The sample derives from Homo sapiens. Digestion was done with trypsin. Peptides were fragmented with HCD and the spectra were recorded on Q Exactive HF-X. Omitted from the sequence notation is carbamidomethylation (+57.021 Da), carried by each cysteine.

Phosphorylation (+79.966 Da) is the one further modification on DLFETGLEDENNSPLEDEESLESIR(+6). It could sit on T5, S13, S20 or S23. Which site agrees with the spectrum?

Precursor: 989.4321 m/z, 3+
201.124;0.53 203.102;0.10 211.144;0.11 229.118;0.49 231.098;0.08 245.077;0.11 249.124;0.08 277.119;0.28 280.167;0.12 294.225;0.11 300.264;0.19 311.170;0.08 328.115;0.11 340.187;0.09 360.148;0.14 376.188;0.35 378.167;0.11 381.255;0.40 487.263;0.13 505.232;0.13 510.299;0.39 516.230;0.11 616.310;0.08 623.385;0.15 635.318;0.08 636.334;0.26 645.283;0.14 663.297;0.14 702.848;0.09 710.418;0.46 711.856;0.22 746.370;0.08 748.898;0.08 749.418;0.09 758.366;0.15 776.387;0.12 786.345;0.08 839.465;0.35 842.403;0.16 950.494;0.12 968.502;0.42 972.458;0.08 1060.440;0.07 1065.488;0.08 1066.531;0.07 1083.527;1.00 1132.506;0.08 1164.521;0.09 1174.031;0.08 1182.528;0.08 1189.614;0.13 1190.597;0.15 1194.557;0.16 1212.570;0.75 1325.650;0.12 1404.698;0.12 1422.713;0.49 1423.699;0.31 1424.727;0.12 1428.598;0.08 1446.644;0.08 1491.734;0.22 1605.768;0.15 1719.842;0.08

Placement on S13 fits y9 at 1083.527, y10 at 1212.570 and y12 at 1422.713; placement on S20 does not. Take b6 at 663.297 and b7 at 776.387: this evidence fits S13 and not T5. Supporting ion data: y9 at 1083.527, y10 at 1212.570 and y12 at 1422.713. Fit: S13, not S23. Modification site S13, peptide DLFETGLEDENNS(ph)PLEDEESLESIR(+6).

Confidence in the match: confident
Peak labels: a2 (201.124); internal ET-CO (203.102); internal PL (211.144); b2 (229.118); internal ET (231.098); internal ED (245.077); internal FE-CO (249.124); internal FE (277.119); y2 (294.225); internal PLE (340.187); b3 (376.188); internal FET (378.167); y3 (381.255); b4 (505.232); y4 (510.299); y5 (623.385); b6-H2O (645.283); b6 (663.297); y12-H2O 2+ (702.848); y6 (710.418); y12 2+ (711.856); y13-H3PO4 2+ (746.370); b7-H2O (758.366); b7 (776.387); y13-H2O 2+ (786.345); y7 (839.465); y8-H2O (950.494); y8 (968.502); y9 (1083.527); y10-H2O (1194.557); y10 (1212.570); y11 (1325.650); y12-H2O (1404.698); y12 (1422.713); y13-H3PO4 (1491.734); y14-H3PO4 (1605.768); y15-H3PO4 (1719.842)